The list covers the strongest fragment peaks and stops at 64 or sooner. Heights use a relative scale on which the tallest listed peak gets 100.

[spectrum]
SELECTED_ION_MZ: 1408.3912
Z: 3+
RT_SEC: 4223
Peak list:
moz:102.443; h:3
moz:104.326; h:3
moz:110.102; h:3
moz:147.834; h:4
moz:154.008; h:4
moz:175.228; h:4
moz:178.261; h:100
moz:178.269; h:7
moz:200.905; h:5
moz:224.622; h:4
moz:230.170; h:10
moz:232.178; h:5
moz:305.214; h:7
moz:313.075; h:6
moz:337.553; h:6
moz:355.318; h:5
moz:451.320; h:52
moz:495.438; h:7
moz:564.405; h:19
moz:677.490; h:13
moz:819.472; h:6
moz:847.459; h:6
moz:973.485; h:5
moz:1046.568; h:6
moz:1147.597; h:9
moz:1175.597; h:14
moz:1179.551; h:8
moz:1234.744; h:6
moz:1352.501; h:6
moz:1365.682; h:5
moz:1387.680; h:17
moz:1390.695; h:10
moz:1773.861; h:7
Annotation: 451.320 y1 +K(tmtpro) | 564.405 y2 +L | 677.490 y3 +L | 1234.744 y9 | 847.459 b4 | 1046.568 b6 +QA | 1175.597 b7 +E | 1387.680 b9 +PD | 1773.861 b27^2 | 1147.597 a7 | 305.214 cleaved tag
Possible sequences:
- (tmtpro)-QREEQAEPDGTEDADK(tmtpro)SAYLM(ox)GLNSADLLK(tmtpro) (0.90)
Formula: C161[13C]21H295N41[15N]6O64S | Monoisotopic mass: 4222.1521 Da | Precursor error: -0.1 ppm | Share of listed intensity explained: 42% | Bond coverage: 8 of 29 | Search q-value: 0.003 | Source protein: Myosin-6 (Myh6, Q02566) | Position in protein: 369-398 | Neutral mass: 4222.152 Da | Residues the ladder does not order: Q1-E4, Q5-A6, P8-D9, G10-M21, G22-D27

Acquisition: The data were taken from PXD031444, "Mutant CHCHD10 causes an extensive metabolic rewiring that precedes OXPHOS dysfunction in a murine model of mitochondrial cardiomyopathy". Taxon: Mus musculus. Proteolytic enzyme: trypsin. Instrument used: Orbitrap Fusion Lumos. Fragmentation used: HCD.